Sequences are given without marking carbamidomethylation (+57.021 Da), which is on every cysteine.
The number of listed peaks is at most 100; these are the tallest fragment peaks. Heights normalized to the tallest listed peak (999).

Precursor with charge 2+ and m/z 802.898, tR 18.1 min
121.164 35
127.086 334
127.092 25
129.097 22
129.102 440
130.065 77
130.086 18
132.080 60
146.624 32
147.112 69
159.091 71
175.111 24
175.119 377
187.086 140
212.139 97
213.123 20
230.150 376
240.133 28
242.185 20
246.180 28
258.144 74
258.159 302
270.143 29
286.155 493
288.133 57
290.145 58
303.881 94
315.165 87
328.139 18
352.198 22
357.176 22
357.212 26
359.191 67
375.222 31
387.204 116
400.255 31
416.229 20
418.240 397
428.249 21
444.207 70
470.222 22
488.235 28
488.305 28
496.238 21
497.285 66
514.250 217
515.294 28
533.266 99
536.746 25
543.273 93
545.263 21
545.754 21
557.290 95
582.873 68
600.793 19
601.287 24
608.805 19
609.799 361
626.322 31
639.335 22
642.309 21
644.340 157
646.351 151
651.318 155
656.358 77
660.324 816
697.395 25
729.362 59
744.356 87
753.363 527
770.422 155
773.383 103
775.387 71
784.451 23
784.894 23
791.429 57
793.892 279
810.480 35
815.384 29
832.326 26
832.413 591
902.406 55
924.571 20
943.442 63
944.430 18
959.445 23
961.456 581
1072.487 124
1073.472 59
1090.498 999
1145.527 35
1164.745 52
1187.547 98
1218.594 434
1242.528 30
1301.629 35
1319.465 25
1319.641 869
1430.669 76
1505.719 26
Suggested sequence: VWTKEEGELDKDR (very strong)
Molecular formula: C69H109N19O25
Cleavages seen: 12 of 12
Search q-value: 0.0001
Protein match: Titin (TTN, Q8WZ42)
Organism: Homo sapiens
Peaks accounted for: 159.09 -> immonium W, 175.12 -> y1, 212.14 -> internal-TK-H2O, 230.15 -> internal-TK, 240.13 -> internal-KE-H2O, 258.14 -> internal-KE, 258.16 -> a2, 286.16 -> b2, 288.13 -> internal-WT, 290.15 -> y2, 357.21 -> internal-LDK, 359.19 -> internal-TKE, 387.20 -> b3, 416.23 -> internal-WTK, 418.24 -> y3, 444.21 -> internal-KEEG, 488.24 -> internal-TKEE, 497.29 -> b4-H2O, 515.29 -> b4, 533.27 -> y4, 536.75 -> y9-H2O²⁺, 545.75 -> y9²⁺, 600.79 -> y10-H2O²⁺, 601.29 -> y10-NH3²⁺, 609.80 -> y10²⁺, 626.32 -> b5-H2O, 644.34 -> b5, 646.35 -> y5, 651.32 -> y11-H2O²⁺, 660.32 -> y11²⁺, 744.36 -> y12-H2O²⁺, 753.36 -> y12²⁺, 773.38 -> b6, 775.39 -> y6, 793.89 -> prec-H2O²⁺, 815.38 -> y7-NH3, 832.41 -> y7, 943.44 -> y8-H2O, 944.43 -> y8-NH3, 959.45 -> b8, 961.46 -> y8, 1072.49 -> y9-H2O, 1073.47 -> y9-NH3, 1090.50 -> y9, 1187.55 -> b10, 1218.59 -> y10, 1301.63 -> y11-H2O, 1319.64 -> y11, 1430.67 -> b12, 1505.72 -> y12

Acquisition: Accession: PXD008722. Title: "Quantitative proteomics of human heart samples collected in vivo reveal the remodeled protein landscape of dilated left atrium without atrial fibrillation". The sample was prepared from Homo sapiens. Experimental condition: material: right atrium biopsy; clinical group: mitral valve regurgitation; fraction: 12. Proteins were cut into peptides with trypsin. The peptide ions were fragmented by HCD; the mass spectrometer was Q Exactive.